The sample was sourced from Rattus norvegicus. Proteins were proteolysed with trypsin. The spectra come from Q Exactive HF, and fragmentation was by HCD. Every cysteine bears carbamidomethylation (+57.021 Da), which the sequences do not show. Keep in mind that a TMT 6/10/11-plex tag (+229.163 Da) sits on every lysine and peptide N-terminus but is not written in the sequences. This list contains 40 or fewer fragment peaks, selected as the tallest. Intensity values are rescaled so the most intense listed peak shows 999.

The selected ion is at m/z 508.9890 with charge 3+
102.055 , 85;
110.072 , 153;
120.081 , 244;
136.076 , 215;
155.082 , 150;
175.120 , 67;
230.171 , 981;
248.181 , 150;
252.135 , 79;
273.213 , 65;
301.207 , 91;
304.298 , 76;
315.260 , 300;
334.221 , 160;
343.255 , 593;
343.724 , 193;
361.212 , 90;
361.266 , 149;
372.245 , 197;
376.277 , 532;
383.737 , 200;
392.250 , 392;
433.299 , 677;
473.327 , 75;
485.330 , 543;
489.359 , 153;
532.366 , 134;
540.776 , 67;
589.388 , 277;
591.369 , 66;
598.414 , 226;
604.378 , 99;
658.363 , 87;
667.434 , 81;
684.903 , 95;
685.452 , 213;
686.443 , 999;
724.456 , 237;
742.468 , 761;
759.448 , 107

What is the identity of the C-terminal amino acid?
Lysine (K)

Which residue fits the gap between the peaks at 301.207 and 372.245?
The step is 71.038; alanine (A) has residue mass 71.037 and matches it.

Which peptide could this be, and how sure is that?
AALLSGPPGVGK, 0.99

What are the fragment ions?
int(GP) 155.082
whole tag 230.171
int(GPP) 252.135
a1+ 273.213
b1+ 301.207
y5++ 343.724
b2+ 372.245
y1+ 376.277
y6-NH3++ 383.737
y6++ 392.250
y2+ 433.299
b3+ 485.330
y3+ 532.366
y4+ 589.388
b4+ 598.414
b5-H2O+ 667.434
b5+ 685.452
y5+ 686.443
b6-H2O+ 724.456
b6+ 742.468